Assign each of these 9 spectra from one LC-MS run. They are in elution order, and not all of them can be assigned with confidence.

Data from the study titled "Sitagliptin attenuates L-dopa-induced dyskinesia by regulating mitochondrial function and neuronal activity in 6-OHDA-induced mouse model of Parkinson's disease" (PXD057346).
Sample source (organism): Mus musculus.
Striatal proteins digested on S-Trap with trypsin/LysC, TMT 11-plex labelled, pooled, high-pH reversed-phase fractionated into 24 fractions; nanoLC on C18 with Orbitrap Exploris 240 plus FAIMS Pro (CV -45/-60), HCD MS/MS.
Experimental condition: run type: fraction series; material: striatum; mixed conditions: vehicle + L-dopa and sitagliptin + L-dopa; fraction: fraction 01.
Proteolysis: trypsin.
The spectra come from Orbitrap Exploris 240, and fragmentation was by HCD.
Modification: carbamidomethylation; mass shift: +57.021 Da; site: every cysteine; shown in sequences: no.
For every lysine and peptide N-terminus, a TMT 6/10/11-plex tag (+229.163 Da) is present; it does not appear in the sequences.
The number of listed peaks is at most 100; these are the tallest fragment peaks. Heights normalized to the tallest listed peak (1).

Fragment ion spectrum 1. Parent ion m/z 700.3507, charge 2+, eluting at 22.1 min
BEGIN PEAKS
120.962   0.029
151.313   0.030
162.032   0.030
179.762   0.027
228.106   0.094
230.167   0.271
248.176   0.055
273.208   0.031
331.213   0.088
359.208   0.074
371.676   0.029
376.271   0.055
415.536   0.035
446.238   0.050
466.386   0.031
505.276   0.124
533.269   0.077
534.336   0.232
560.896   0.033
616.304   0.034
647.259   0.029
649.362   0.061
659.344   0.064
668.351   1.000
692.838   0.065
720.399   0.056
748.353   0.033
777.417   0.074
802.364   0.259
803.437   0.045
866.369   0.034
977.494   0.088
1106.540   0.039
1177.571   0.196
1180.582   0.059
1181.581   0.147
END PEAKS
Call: ESSM(+15.99)ADASK (firm)
Elemental formula: C51[13C]8H100N12[15N]2O22S
Precursor mass error: -14.1 ppm
Fragment ions:
  230.167 tag ion
  331.213 a1
  359.208 b1
  376.271 y1
  446.238 b2
  505.276 a3
  533.269 b3
  534.336 y3
  616.304 b4-CH4SO
  649.362 y4
  668.351 precursor-CH4SO++
  720.399 y5
  802.364 b6-CH4SO
  803.437 y6-CH4SO
  866.369 b6
  977.494 y8-CH4SO

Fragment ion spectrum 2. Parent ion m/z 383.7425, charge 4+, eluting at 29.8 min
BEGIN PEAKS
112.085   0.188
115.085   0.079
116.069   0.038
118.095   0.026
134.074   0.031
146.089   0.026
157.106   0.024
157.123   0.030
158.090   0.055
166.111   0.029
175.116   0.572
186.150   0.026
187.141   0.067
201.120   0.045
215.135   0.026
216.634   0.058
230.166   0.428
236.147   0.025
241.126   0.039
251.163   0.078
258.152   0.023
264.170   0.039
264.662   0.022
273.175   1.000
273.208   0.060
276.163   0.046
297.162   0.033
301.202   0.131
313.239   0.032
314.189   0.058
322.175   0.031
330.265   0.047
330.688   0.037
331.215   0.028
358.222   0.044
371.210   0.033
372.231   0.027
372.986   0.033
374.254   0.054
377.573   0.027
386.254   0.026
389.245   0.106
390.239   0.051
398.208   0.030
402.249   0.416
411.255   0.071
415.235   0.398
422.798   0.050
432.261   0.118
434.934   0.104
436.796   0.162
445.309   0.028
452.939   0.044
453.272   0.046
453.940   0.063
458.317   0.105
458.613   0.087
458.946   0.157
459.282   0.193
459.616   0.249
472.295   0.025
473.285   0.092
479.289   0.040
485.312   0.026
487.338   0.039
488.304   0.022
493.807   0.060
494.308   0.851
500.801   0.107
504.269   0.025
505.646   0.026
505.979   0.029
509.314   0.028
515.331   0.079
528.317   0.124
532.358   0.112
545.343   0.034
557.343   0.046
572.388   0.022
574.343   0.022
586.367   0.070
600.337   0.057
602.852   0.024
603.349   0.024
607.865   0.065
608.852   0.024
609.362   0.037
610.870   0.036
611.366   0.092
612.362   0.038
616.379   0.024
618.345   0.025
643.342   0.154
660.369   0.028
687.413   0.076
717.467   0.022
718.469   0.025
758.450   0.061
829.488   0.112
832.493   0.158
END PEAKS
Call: TALKDTLRR (fair)
Fragment ions:
  112.085 imm R-NH3
  157.106 y1-H2O
  158.090 y1-NH3
  166.111 y2++
  175.116 y1
  187.141 TL-CO internal
  215.135 TL internal
  230.166 tag ion
  264.170 y4-H2O++
  264.662 y4-NH3++
  273.175 y4++
  314.189 y2-NH3
  322.175 y5-NH3++
  330.688 y5++
  331.215 b1
  374.254 a2
  377.573 y7+++
  402.249 b2
  436.796 b4++
  473.285 KD internal
  487.338 a3
  494.308 b5++
  500.801 y6-NH3++
  509.314 y6++
  515.331 b3
  528.317 y4-NH3
  545.343 y4
  557.343 y7-NH3++
  586.367 LKD internal
  643.342 y5-NH3
  660.369 y5
  687.413 LKDT internal

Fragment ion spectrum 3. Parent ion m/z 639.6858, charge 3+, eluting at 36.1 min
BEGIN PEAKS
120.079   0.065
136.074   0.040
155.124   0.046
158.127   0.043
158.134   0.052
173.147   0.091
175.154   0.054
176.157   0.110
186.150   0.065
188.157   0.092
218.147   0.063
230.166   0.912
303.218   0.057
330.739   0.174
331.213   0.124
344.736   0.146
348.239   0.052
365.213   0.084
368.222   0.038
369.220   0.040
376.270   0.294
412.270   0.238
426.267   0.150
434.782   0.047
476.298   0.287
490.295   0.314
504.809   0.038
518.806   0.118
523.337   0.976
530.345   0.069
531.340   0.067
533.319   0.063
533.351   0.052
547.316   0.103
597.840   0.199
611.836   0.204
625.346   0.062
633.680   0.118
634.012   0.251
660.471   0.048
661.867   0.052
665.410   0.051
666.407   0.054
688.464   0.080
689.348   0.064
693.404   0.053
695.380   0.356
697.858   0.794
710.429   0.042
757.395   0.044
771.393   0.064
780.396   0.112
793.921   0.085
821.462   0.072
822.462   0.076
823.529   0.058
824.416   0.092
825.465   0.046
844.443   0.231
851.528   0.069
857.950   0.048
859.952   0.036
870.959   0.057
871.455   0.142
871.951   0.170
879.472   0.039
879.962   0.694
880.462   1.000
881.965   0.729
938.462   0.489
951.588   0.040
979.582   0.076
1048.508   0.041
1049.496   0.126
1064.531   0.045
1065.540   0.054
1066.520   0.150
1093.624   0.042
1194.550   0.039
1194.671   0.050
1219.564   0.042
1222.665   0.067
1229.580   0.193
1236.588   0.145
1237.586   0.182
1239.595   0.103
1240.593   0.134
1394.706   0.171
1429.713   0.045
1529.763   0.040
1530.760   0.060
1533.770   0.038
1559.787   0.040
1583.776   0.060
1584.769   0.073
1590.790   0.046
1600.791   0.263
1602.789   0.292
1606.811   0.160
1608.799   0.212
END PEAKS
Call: TKYQGGEGDFK (firm)
Elemental formula: C78[13C]12H140N17[15N]3O25
Precursor mass error: -13.4 ppm
Fragment ions:
  120.079 imm F
  136.074 imm Y
  230.166 tag ion
  303.218 a1
  331.213 b1
  344.736 b2++
  376.270 y1
  426.267 b3++
  490.295 b4++
  518.806 b5++
  523.337 y2
  547.316 b6++
  611.836 b7++
  633.680 precursor-H2O+++
  634.012 precursor-NH3+++
  660.471 a2
  688.464 b2
  689.348 b9-NH3++
  695.380 y4
  697.858 b9++
  771.393 b10++
  793.921 y10++
  823.529 a3
  824.416 y5
  851.528 b3
  938.462 y7
  951.588 a4
  979.582 b4
  1048.508 y8-H2O
  1049.496 y8-NH3
  1066.520 y8
  1093.624 b6
  1194.671 a7
  1222.665 b7
  1229.580 y9
  1394.706 b9

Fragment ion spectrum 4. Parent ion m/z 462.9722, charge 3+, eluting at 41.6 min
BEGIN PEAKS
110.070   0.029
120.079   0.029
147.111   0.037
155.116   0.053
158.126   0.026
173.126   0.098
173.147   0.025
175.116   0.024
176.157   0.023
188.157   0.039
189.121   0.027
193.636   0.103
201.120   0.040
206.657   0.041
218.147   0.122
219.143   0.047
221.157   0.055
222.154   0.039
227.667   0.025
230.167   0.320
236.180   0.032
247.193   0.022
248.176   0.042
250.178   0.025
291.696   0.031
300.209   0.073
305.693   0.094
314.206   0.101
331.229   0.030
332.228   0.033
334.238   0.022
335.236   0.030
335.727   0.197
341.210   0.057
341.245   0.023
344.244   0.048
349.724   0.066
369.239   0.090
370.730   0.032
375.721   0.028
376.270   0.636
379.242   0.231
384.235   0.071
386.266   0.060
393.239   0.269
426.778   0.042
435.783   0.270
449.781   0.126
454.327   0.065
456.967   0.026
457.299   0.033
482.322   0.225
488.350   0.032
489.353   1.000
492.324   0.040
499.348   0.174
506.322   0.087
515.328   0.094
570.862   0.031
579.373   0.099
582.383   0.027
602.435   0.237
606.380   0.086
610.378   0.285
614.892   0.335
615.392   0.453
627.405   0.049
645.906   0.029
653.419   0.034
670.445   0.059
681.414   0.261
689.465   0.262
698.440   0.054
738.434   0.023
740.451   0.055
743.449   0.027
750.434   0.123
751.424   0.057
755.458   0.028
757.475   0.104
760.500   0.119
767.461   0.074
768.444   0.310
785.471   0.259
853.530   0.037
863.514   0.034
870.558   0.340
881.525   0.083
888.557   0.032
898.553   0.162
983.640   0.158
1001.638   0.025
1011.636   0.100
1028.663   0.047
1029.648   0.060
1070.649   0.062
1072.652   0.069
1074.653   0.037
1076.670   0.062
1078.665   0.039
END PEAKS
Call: RIQASILK (firm)
Elemental formula: C57[13C]8H117N15[15N]2O15
Precursor mass error: -12.7 ppm
Fragment ions:
  173.126 SI-CO internal
  193.636 b1++
  201.120 SI internal
  230.167 tag ion
  250.178 b2++
  305.693 b3-NH3++
  314.206 b3++
  341.210 b4-NH3++
  349.724 b4++
  376.270 y1
  384.235 b5-H2O++
  386.266 b1
  393.239 b5++
  449.781 b6++
  456.967 precursor-H2O+++
  457.299 precursor-NH3+++
  482.322 b2-NH3
  489.353 y2
  499.348 b2
  506.322 b7++
  602.435 y3
  610.378 b3-NH3
  627.405 b3
  670.445 a4
  681.414 b4-NH3
  689.465 y4
  698.440 b4
  757.475 a5
  760.500 y5
  767.461 b5-H2O
  768.444 b5-NH3
  785.471 b5
  870.558 a6
  881.525 b6-NH3
  888.557 y6
  898.553 b6
  983.640 a7
  1001.638 y7
  1011.636 b7

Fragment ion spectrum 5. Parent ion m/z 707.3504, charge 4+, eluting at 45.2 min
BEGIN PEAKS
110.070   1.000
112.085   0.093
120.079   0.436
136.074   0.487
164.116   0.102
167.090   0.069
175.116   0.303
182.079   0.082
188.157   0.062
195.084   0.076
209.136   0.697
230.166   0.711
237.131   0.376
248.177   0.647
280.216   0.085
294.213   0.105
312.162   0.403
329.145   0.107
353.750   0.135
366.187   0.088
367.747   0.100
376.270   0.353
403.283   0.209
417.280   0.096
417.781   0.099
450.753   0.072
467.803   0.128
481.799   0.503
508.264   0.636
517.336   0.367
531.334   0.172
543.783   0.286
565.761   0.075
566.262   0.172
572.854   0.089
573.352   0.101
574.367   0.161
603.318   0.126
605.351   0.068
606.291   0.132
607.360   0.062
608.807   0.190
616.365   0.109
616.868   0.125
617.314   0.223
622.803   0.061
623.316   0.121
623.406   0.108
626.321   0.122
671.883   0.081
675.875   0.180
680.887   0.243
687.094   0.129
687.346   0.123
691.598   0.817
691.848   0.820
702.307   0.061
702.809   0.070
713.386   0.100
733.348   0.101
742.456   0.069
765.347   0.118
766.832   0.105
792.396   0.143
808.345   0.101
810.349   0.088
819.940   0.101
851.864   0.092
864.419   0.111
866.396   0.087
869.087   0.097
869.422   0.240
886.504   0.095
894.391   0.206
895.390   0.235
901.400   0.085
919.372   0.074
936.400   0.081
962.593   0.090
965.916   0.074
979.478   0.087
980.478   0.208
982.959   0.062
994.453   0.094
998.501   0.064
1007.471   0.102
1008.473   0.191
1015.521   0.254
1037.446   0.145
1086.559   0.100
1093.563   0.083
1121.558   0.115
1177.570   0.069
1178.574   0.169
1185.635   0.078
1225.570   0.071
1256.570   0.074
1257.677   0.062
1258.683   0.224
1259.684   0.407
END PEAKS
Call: KFVEVM(+15.99)SEYNATQSDYRER (good)
Elemental formula: C117[13C]8H194N30[15N]2O40S
Precursor mass error: -11.8 ppm
Fragment ions:
  112.085 imm R-NH3
  120.079 imm F
  136.074 imm Y
  175.116 y1
  230.166 tag ion
  294.213 b1++
  312.162 y4++
  367.747 b2++
  417.280 b3++
  417.781 b3++ M+1
  481.799 b4++
  531.334 b5++
  606.291 y4-NH3
  623.316 y4
  808.345 y6-NH3
  936.400 y7-NH3
  962.593 b4
  1037.446 y8-NH3

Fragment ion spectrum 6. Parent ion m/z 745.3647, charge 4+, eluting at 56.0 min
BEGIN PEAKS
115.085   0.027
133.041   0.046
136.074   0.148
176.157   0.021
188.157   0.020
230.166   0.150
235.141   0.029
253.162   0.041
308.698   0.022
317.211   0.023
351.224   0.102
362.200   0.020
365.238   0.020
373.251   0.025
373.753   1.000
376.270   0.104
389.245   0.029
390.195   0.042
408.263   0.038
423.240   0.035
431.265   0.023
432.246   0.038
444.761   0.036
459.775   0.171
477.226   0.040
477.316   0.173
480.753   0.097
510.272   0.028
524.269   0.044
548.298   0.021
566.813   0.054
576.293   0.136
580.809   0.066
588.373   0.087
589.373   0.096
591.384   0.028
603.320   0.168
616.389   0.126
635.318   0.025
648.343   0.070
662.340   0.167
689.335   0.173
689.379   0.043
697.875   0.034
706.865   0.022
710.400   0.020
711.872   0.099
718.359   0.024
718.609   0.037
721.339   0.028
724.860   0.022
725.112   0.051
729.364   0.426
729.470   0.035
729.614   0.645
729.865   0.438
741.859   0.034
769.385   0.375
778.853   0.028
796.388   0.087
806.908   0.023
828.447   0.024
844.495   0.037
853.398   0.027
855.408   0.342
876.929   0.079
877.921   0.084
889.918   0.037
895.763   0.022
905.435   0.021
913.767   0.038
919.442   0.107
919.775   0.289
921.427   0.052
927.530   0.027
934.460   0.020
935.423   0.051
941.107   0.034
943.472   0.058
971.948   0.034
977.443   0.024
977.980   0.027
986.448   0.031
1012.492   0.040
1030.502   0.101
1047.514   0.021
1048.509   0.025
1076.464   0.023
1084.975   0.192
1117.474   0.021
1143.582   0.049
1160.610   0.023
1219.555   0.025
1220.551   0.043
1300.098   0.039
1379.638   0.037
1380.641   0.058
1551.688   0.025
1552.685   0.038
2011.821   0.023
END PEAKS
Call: CSVIRDSLYVDGDCTM(+15.99)DIRTK (firm)
Elemental formula: C118[13C]8H210N32[15N]2O42S3
Precursor mass error: -14.0 ppm
Fragment ions:
  133.041 imm C(cam)
  136.074 imm Y
  230.166 tag ion
  308.698 y3-NH3++
  317.211 y3++
  362.200 a1
  365.238 y4-NH3++
  373.753 y4++
  376.270 y1
  390.195 b1
  423.240 b5++
  431.265 y5++
  477.226 b2
  477.316 y2
  480.753 b6++
  524.269 b7++
  548.298 a3
  576.293 b3
  580.809 b8++
  603.320 y8-CH4SO++
  616.389 y3-NH3
  635.318 y8++
  662.340 b9++
  689.379 b4
  711.872 b10++
  721.339 y10++
  729.364 precursor-CH4SO++++
  729.470 y4-NH3
  729.614 precursor-CH4SO++++ M+1
  729.865 precursor-CH4SO++++ M+2
  769.385 b11++
  778.853 y11++
  828.447 b5-NH3
  844.495 y5-NH3
  855.408 b13++
  935.423 b14++
  943.472 b6-NH3
  1030.502 b7-NH3
  1143.582 b8-NH3
  1160.610 b8

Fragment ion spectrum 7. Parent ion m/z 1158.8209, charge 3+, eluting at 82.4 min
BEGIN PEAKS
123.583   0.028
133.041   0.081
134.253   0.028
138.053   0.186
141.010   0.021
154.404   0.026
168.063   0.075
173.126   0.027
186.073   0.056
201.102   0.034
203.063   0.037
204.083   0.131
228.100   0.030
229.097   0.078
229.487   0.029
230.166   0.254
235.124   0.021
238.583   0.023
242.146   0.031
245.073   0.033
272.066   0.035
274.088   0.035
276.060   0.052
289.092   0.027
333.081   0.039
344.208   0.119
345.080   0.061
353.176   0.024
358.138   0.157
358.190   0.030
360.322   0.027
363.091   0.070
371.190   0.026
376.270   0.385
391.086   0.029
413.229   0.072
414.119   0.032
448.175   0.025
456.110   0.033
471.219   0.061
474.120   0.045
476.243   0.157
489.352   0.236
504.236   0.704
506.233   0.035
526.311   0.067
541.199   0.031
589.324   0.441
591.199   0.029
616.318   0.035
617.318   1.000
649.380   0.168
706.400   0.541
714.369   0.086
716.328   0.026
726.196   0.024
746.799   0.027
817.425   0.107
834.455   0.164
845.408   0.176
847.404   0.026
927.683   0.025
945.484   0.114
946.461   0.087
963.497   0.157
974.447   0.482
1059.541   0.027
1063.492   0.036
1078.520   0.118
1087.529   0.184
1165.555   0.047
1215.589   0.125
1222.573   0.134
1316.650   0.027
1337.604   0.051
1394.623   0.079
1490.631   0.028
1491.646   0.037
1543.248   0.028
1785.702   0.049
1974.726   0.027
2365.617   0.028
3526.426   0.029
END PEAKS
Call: NCIPMELQCDSLDDCGDGSDEQGCLK (firm)
Elemental formula: C132[13C]8H226N36[15N]2O54S5
Precursor mass error: -14.7 ppm
Fragment ions:
  133.041 imm C(cam)
  201.102 PM-CO internal
  203.063 DS internal
  229.097 PM internal
  230.166 tag ion
  242.146 LQ internal
  245.073 DE internal
  276.060 CD internal
  289.092 QC internal
  333.081 DCG internal
  344.208 b1
  345.080 CDS-H2O internal
  358.138 PME internal
  363.091 CDS internal
  376.270 y1
  391.086 DDC internal
  471.219 IPME internal
  476.243 a2
  489.352 y2
  504.236 b2
  589.324 a3
  617.318 b3
  649.380 y3
  706.400 y4
  714.369 b4
  817.425 y5-NH3
  834.455 y5
  845.408 b5
  945.484 y6-H2O
  963.497 y6
  974.447 b6
  1059.541 a7
  1078.520 y7
  1087.529 b7
  1165.555 y8
  1215.589 b8
  1222.573 y9
  1337.604 y10
  1394.623 y11
  1490.631 b10
  1491.646 b10 M+1

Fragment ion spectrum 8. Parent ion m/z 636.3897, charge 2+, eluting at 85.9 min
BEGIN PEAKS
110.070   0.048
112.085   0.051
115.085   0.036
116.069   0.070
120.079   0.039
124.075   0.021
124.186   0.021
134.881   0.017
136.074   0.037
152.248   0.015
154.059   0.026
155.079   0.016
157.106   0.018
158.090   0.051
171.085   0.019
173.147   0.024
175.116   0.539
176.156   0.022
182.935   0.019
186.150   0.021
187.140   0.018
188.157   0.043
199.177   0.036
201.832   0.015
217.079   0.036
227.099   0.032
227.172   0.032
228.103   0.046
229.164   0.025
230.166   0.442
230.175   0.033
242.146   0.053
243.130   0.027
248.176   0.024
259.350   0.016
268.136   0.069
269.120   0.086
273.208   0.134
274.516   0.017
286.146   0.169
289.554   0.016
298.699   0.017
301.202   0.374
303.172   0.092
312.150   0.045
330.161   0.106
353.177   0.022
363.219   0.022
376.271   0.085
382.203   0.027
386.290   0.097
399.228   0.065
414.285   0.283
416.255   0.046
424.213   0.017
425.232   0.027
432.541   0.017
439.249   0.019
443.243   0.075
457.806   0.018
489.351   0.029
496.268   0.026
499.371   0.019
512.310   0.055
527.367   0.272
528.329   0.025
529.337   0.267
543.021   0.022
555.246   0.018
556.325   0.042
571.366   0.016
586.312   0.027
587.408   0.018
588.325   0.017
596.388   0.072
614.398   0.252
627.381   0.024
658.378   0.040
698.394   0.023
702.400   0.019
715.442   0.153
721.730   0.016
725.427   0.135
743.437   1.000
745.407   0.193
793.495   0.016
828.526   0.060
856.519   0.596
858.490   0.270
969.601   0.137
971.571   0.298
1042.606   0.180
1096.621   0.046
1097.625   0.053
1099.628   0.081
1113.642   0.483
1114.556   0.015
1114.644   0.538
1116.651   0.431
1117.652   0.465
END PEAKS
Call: AILSELLQR (firm)
Elemental formula: C54[13C]4H103N14[15N]O16
Precursor mass error: -12.8 ppm
Fragment ions:
  112.085 imm R-NH3
  157.106 y1-H2O
  158.090 y1-NH3
  175.116 y1
  199.177 IL-CO internal
  217.079 SE internal
  227.172 IL internal
  230.166 tag ion
  242.146 LQ internal
  243.130 EL internal
  273.208 a1
  286.146 y2-NH3
  301.202 b1
  303.172 y2
  312.150 LSE-H2O internal
  330.161 LSE internal
  386.290 a2
  399.228 y3-NH3
  414.285 b2
  416.255 y3
  443.243 ILSE internal
  499.371 a3
  512.310 y4-NH3
  527.367 b3
  529.337 y4
  596.388 b4-H2O
  614.398 b4
  627.381 precursor-H2O++
  658.378 y5
  715.442 a5
  725.427 b5-H2O
  743.437 b5
  745.407 y6
  828.526 a6
  856.519 b6
  858.490 y7
  969.601 b7
  971.571 y8

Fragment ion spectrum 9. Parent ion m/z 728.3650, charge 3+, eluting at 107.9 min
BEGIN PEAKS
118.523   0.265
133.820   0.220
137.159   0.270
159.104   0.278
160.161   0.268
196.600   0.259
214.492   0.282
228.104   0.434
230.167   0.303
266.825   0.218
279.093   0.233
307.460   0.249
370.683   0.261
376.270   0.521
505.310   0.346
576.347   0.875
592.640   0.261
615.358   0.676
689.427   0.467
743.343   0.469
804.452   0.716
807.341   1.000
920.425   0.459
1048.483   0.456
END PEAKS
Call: WM(+15.99)EDIQM(+15.99)AIDLAEK (firm)
Elemental formula: C90[13C]8H157N19[15N]2O30S2
Precursor mass error: -14.8 ppm
Fragment ions:
  230.167 tag ion
  376.270 y1
  505.310 y2
  576.347 y3
  689.427 y4
  743.343 b4-CH4SO
  804.452 y5
  807.341 b4
  920.425 b5
  1048.483 b6